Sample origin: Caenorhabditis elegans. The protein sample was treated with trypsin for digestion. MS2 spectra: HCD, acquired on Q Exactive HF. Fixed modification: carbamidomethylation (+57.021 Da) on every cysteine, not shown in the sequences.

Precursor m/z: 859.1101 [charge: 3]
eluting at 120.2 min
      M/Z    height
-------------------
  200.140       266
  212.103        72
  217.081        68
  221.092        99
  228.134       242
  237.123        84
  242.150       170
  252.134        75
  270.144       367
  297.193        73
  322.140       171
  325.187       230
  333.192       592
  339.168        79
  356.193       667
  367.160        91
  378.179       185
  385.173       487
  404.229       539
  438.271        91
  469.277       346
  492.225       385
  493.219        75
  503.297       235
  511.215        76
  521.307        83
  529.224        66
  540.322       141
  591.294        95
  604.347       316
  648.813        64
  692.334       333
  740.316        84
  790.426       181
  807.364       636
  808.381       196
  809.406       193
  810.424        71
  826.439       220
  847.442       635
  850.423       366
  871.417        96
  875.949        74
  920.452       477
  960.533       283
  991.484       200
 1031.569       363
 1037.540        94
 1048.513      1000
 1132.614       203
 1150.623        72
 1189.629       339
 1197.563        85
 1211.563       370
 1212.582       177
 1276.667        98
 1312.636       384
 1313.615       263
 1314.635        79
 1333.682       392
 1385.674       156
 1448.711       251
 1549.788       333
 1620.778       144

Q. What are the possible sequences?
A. NLQIAQGTPGGLITYGAIDTVNCAK
Confidence: confident

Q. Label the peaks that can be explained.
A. 200.140: a2, 212.103: int PGG, 217.081: int DT, 221.092: int YG, 228.134: b2, 242.150: int LQ, 322.140: int TYG, 325.187: int PGGL, 339.168: b3-NH3, 356.193: b3, 378.179: y3, 438.271: int PGGLI, 469.277: b4, 492.225: y4, 540.322: b5, 591.294: y5, 692.334: y6, 807.364: y7, 809.406: b8-NH3, 826.439: b8, 920.452: y8, 991.484: y9, 1037.540: b11, 1048.513: y10, 1132.614: b12-H2O, 1150.623: b12, 1211.563: y11, 1312.636: y12

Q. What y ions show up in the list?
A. y3, y4, y5, y6, y7, y8, y9, y10, y11 and y12.

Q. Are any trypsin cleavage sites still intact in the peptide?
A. None were missed.

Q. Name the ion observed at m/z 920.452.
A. For m/z 920.452, the assignment is y8: the last 8 residues (IDTVNCAK), charge 1+.